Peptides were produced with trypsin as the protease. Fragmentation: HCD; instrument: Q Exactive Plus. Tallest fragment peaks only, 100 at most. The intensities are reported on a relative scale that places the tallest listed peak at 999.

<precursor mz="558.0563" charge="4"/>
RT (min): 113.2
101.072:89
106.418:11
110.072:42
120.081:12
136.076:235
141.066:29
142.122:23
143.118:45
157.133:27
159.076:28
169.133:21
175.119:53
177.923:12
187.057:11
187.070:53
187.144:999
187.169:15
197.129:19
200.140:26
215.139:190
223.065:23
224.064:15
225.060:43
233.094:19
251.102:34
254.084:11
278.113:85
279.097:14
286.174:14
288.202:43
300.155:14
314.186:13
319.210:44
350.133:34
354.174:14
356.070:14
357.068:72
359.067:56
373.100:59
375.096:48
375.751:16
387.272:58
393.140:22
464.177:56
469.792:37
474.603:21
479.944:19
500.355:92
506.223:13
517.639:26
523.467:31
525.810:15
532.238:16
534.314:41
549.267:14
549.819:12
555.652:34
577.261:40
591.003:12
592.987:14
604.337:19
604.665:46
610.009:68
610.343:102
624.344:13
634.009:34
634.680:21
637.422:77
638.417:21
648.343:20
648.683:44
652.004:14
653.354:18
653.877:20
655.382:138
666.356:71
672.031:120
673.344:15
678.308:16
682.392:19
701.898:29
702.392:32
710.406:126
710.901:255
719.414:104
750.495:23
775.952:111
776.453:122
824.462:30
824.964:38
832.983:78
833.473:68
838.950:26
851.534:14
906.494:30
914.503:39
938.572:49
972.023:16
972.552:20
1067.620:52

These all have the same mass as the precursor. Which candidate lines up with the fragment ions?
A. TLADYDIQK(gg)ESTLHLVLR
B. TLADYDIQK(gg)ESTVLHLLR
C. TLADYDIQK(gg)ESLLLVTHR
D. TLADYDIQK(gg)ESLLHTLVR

Answer: A, TLADYDIQK(gg)ESTLHLVLR. b and y ions matched to peaks: 23 for A, 19 for B, 16 for C and 17 for D.

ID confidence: 90%
Interpreted peaks:
175.119	y1
288.202	y2
387.272	y3
500.355	y4
637.422	y5
319.210	y5^2
750.495	y6
375.751	y6^2
851.534	y7
938.572	y8
469.792	y8^2
1067.620	y9
534.314	y9^2
655.382	y10^2
719.414	y11^2
479.944	y11^3
775.952	y12^2
517.639	y12^3
833.473	y13^2
610.343	y14^3
648.683	y15^3
215.139	b2
286.174	b3
525.810	y9-17^2
710.406	y11-18^2
710.901	y11-17^2
824.462	y13-18^2
824.964	y13-17^2
906.494	y14-17^2
197.129	b2-18
187.144	a2
159.076	AD-28 internal
187.070	AD internal
251.102	DY-28 internal
279.097	DY internal
300.155	LAD internal
350.133	ADY internal
101.072	Imm-Q
110.072	Imm-H
136.076	Imm-Y
776.453	y12^2 iso1